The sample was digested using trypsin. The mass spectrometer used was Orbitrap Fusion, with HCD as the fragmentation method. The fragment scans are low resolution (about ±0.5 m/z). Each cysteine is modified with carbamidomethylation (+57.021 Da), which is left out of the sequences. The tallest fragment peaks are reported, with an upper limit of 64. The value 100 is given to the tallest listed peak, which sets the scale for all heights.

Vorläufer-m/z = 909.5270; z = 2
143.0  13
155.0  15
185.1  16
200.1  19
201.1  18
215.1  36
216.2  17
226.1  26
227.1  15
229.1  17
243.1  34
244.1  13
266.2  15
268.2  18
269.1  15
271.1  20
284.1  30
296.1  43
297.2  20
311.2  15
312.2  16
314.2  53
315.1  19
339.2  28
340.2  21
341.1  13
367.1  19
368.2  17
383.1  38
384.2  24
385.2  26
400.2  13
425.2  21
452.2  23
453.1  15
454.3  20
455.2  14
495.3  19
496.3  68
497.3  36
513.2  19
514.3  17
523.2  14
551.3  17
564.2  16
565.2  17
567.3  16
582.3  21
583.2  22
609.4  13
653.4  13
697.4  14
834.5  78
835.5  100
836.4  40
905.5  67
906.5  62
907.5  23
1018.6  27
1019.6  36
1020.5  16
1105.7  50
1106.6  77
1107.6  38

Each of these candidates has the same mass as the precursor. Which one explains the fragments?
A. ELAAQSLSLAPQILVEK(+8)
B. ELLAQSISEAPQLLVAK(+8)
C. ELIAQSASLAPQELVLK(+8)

ELAAQSLSLAPQILVEK(+8), listed as A.

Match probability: 0.99
Matched peaks:
155.0,y1
215.1,a2
243.1,b2
266.2,y2-H2O
284.1,y2
296.1,b3-H2O
314.2,b3
367.1,b4-H2O
383.1,y3
385.2,b4
495.3,b5-H2O
496.3,y4
513.2,b5
582.3,b6-H2O
583.2,b6-NH3
609.4,y5
653.4,y12^2+
834.5,y7
905.5,y8
1018.6,y9
1105.7,y10